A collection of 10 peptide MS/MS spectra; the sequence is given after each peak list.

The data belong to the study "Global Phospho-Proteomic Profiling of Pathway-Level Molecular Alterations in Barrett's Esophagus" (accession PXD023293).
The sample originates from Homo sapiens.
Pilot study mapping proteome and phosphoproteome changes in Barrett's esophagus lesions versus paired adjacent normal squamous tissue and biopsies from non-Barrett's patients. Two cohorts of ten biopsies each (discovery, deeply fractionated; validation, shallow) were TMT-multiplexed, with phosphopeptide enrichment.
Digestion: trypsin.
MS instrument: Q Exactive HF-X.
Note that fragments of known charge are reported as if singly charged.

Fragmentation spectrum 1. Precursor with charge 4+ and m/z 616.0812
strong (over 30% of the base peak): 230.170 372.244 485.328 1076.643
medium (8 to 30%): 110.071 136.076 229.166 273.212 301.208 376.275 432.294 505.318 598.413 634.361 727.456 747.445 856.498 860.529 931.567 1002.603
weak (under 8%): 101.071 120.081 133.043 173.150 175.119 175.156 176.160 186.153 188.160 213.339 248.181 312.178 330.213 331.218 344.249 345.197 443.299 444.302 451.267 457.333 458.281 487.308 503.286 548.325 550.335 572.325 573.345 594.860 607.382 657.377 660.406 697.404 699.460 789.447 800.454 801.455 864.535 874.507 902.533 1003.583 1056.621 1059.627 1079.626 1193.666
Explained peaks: 175.119 is y1 +R, 451.267 is y3 +LY, 550.335 is y4 +V, 697.404 is y5 +F, 864.535 is b3 +(tmt)-K(tmt)YN, 1079.626 is b5 +SQ, 1193.666 is b6 +N, 101.071 is Imm-Q, 120.081 is Imm-F, 136.076 is Imm-Y, 230.170 is tag ion
Proposed peptide: (tmt)-K(tmt)YNSQNQSNNQFVLYR, probability 0.90
Modifications: a TMT 6/10/11-plex tag on the N-terminus and a TMT 6/10/11-plex tag on K1
Precursor mass error: +1.7 ppm
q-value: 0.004
Organism: Homo sapiens
Residues whose order the peaks leave open: K1-N3, S4-Q5, Q7-Q11, L14-Y15

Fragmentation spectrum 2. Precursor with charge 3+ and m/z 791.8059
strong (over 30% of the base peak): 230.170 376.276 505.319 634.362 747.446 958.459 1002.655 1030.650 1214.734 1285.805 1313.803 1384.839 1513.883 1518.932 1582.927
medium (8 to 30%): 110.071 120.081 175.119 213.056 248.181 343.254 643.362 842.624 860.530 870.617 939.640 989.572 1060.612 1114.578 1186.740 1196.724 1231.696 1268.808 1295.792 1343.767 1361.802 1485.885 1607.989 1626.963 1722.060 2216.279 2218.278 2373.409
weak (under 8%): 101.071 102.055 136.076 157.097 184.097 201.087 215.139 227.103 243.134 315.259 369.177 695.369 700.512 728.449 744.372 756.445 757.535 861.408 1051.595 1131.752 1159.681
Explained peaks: 376.276 is y1 +K(tmt), 505.319 is y2 +E, 634.362 is y3 +E, 747.446 is y4 +I, 860.530 is y5 +I, 989.572 is y6 +E, 1060.612 is y7 +A, 1159.681 is y8 +V, 1343.767 is y10 +PS, 343.254 is b1 +(tmt)-L, 700.512 is b2 +K(tmt), 757.535 is b3 +G, 870.617 is b4 +L, 1030.650 is b5 +C(cam), 1214.734 is b7 +PS, 1313.803 is b8 +V, 1384.839 is b9 +A, 1513.883 is b10 +E, 1626.963 is b11 +I, 1196.724 is b7-H2O, 1295.792 is b8-H2O, 315.259 is a1, 842.624 is a4, 1002.655 is a5, 1186.740 is a7, 1285.805 is a8, 1485.885 is a10, 2373.409 is precursor, 201.087 is AE internal, 215.139 is EI-CO internal, 243.134 is EI internal, 102.055 is Imm-E, 230.170 is tag ion
Proposed peptide: (tmt)-LK(tmt)GLC(cam)PSVAEIIEEK(tmt), probability 0.99
Modifications: a TMT 6/10/11-plex tag on the N-terminus, a TMT 6/10/11-plex tag on K2, carbamidomethylation on C5 and a TMT 6/10/11-plex tag on K15
Precursor mass error: +0.0 ppm
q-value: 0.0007
Organism: Homo sapiens
Residues whose order the peaks leave open: P6-S7

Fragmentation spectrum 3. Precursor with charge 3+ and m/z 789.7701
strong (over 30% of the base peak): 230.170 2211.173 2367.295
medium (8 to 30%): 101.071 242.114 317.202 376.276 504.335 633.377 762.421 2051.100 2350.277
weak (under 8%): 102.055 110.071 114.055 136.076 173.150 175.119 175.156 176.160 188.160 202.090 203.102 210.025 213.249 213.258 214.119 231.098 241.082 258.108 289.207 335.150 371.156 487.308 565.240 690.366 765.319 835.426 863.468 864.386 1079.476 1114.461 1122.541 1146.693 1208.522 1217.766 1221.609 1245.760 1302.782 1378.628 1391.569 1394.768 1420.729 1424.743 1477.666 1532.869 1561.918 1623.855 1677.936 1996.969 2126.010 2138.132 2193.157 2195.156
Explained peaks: 376.276 is y1 +K(tmt), 504.335 is y2 +Q, 835.426 is y5 +C(cam)GN, 1122.541 is y8 +GTE, 1221.609 is y9 +V, 1677.936 is y11 +VK(tmt), 2051.100 is y14 +PFE, 317.202 is b1 +(tmt)-S, 690.366 is b4 +PFE, 1146.693 is b6 +VK(tmt), 1245.760 is b7 +V, 1302.782 is b8 +G, 1532.869 is b10 +TE, 487.308 is y2-NH3, 289.207 is a1, 1217.766 is a7, 2367.295 is precursor, 101.071 is Imm-Q, 102.055 is Imm-E, 230.170 is tag ion
Proposed peptide: (tmt)-SPFEVK(tmt)VGTEC(cam)GNQK(tmt), probability 0.99
Modifications: a TMT 6/10/11-plex tag on the N-terminus, a TMT 6/10/11-plex tag on K6, carbamidomethylation on C11 and a TMT 6/10/11-plex tag on K15
Precursor mass error: +0.5 ppm
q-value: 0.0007
Organism: Homo sapiens
Residues whose order the peaks leave open: P2-E4, V5-K6, T9-E10, C11-N13

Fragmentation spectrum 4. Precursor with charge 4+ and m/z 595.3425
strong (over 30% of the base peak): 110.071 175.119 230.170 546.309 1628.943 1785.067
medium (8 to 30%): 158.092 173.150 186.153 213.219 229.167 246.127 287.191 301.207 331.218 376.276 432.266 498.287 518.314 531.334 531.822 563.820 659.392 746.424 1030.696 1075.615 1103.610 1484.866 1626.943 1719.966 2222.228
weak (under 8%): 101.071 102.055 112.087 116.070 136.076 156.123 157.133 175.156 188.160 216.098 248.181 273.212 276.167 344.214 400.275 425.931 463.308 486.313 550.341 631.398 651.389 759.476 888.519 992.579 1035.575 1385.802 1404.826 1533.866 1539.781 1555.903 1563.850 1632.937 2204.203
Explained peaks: 175.119 is y1 +R, 425.931 is y6^3, 1404.826 is y7 +E, 1533.866 is y8 +E, 1632.937 is y9 +V, 1719.966 is y10 +S, 331.218 is b1 +(tmt)-T, 432.266 is b2 +T, 546.309 is b3 +N, 659.392 is b4 +L, 746.424 is b5 +S, 158.092 is y1-NH3, 518.314 is a3, 631.398 is a4, 101.071 is Imm-Q, 102.055 is Imm-E, 112.087 is Imm-R-NH3, 230.170 is tag ion
Proposed peptide: (tmt)-TTNLSVEEQK(tmt)EK(tmt)ER, probability 0.99
Modifications: a TMT 6/10/11-plex tag on the N-terminus, a TMT 6/10/11-plex tag on K10 and a TMT 6/10/11-plex tag on K12
Precursor mass error: -0.5 ppm
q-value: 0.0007
Organism: Homo sapiens
Residues whose order the peaks leave open: Q9-E13

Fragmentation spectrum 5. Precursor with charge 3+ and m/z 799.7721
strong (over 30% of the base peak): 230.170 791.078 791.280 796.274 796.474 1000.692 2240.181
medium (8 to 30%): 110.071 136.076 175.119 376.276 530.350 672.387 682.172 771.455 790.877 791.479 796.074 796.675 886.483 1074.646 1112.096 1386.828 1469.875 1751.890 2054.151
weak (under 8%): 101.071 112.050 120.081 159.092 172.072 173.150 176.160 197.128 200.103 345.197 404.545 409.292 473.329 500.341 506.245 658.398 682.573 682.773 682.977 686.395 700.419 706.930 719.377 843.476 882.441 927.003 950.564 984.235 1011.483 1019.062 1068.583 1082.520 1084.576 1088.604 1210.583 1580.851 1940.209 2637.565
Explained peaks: 175.119 is y1 +R, 1074.646 is y7, 658.398 is y9^2 +QI, 1386.828 is y10 +A, 927.003 is y14^2, 345.197 is b1 +(tmt)-D, 719.377 is b5, 882.441 is b6 +Y, 1011.483 is b7 +E, 1082.520 is b8 +A, 1210.583 is b9 +Q, 1112.096 is b16^2, 101.071 is Imm-Q, 136.076 is Imm-Y, 230.170 is tag ion
Proposed peptide: (tmt)-DSISSYEAQITALK(tmt)QER, probability 0.90
Modifications: a TMT 6/10/11-plex tag on the N-terminus and a TMT 6/10/11-plex tag on K14
Precursor mass error: -0.3 ppm
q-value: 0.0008
Organism: Homo sapiens
Residues whose order the peaks leave open: S2-I3, T11-E16

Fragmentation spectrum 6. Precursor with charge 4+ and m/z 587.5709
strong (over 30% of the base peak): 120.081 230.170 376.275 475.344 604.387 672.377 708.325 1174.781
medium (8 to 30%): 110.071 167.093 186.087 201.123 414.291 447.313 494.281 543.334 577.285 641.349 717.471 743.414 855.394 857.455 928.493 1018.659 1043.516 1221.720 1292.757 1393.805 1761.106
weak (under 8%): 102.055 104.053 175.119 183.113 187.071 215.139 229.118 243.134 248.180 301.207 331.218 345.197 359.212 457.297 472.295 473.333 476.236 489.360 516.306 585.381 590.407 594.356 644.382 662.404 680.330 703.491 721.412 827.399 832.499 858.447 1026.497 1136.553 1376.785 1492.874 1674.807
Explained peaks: 376.275 is y1 +K(tmt), 447.313 is y2 +A, 662.404 is y4 +NT, 1221.720 is y7 +SK(tmt)D, 1292.757 is y8 +A, 1393.805 is y9 +T, 1492.874 is y10 +V, 345.197 is b1 +(tmt)-D, 476.236 is b2 +M, 577.285 is b3 +T, 708.325 is b4 +M, 855.394 is b5 +F, 1376.785 is y9-NH3, 680.330 is a4, 827.399 is a5, 104.053 is Imm-M, 120.081 is Imm-F, 230.170 is tag ion
Proposed peptide: (tmt)-DMTMFVTASK(tmt)DNTAK(tmt), probability 0.99
Modifications: a TMT 6/10/11-plex tag on the N-terminus, a TMT 6/10/11-plex tag on K10 and a TMT 6/10/11-plex tag on K15
Precursor mass error: +0.6 ppm
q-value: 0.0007
Organism: Homo sapiens
Residues whose order the peaks leave open: S9-D11, N12-T13

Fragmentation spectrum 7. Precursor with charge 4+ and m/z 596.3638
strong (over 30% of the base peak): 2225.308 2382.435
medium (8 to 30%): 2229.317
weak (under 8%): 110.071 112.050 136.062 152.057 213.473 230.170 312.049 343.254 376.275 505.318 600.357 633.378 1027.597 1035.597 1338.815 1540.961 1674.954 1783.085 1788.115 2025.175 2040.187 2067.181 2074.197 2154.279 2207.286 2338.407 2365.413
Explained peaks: 376.275 is y1 +K(tmt), 505.318 is y2 +E, 633.378 is y3 +Q, 1027.597 is y7, 1540.961 is y9 +K(tmt)R, 1783.085 is y11 +LE, 2040.187 is y13 +QE, 343.254 is b1 +(tmt)-I, 600.357 is b3 +QE, 1338.815 is b7-NH3, 2382.435 is precursor, 230.170 is tag ion
Proposed peptide: (tmt)-IQELEK(tmt)RPPTVQEK(tmt), probability 0.90
Modifications: a TMT 6/10/11-plex tag on the N-terminus, a TMT 6/10/11-plex tag on K6 and a TMT 6/10/11-plex tag on K14
Precursor mass error: +0.4 ppm
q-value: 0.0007
Organism: Homo sapiens
Residues whose order the peaks leave open: Q2-E3, L4-E5, K6-R7, P8-V11

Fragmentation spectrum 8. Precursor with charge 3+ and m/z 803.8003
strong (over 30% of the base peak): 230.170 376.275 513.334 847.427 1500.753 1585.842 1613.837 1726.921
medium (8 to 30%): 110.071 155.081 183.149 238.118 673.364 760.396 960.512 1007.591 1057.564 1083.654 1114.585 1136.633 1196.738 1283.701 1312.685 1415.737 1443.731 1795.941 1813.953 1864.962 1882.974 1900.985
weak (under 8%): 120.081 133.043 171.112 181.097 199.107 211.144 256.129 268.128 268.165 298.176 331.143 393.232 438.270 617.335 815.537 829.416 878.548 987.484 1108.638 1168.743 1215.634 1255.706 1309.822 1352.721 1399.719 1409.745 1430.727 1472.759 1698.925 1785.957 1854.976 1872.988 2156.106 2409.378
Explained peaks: 617.335 is y6, 829.416 is y8 +PD, 987.484 is y10 +TG, 815.537 is b3 +(tmt)-DLK(tmt), 1083.654 is b6 +PGN, 1196.738 is b7 +I, 1309.822 is b8 +L, 1168.743 is a7, 2409.378 is precursor, 230.170 is tag ion
Proposed peptide: (tmt)-DLK(tmt)PGNILITGPDSQGLGR, probability 0.90
Modifications: a TMT 6/10/11-plex tag on the N-terminus and a TMT 6/10/11-plex tag on K3
Precursor mass error: -0.1 ppm
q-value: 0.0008
Organism: Homo sapiens
Residues whose order the peaks leave open: D1-K3, P4-N6, T10-G11, P12-D13, S14-R19

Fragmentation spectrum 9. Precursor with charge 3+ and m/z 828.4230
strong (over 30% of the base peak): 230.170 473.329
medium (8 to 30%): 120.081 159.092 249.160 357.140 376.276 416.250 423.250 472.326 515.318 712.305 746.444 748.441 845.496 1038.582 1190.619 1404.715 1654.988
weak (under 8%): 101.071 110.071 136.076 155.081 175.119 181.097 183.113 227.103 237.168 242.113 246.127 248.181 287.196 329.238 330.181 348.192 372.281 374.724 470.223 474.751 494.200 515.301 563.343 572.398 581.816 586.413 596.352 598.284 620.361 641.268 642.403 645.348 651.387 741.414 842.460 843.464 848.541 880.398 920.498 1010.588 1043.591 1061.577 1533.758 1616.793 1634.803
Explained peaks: 376.276 is y1 +K(tmt), 651.387 is y4 +SST, 748.441 is y5 +P, 374.724 is y5^2, 845.496 is y6 +P, 423.250 is y6^2, 1043.591 is y8 +PT, 242.113 is b2 +(ac)-AQ, 494.200 is b4 +HD, 641.268 is b5 +F, 712.305 is b6 +A, 880.398 is b8 +PA, 470.223 is PPSST internal, 101.071 is Imm-Q, 110.071 is Imm-H, 120.081 is Imm-F, 159.092 is Imm-W, 230.170 is tag ion
Proposed peptide: (ac)-AQHDFAPAWLNFPTPPSSTK(tmt), probability 0.98
Modifications: acetylation on the N-terminus and a TMT 6/10/11-plex tag on K20
Precursor mass error: -0.5 ppm
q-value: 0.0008
Organism: Homo sapiens
Residues whose order the peaks leave open: A1-Q2, H3-D4, P7-A8, W9-F12, P13-T14, S17-T19

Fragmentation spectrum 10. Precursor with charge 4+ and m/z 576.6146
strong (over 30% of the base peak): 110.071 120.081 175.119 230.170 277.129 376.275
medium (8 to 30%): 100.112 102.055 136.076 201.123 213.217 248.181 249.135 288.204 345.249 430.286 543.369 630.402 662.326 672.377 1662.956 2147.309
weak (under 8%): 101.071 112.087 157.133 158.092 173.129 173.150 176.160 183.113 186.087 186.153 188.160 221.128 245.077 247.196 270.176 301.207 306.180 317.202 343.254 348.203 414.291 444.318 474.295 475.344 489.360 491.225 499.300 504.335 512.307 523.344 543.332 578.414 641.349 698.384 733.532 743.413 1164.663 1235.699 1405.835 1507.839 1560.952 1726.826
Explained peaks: 376.275 is y1 +K(tmt), 733.532 is y2 +K(tmt), 1560.952 is y7, 317.202 is b1 +(tmt)-S, 430.286 is b2 +L, 543.369 is b3 +L, 630.402 is b4 +S, 102.055 is Imm-E, 230.170 is tag ion
Proposed peptide: (tmt)-SLLSLPEK(tmt)EDK(tmt)K(tmt), probability 0.90
Modifications: a TMT 6/10/11-plex tag on the N-terminus, a TMT 6/10/11-plex tag on K8, a TMT 6/10/11-plex tag on K11 and a TMT 6/10/11-plex tag on K12
Precursor mass error: +0.4 ppm
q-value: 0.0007
Organism: Homo sapiens
Residues whose order the peaks leave open: P6-D10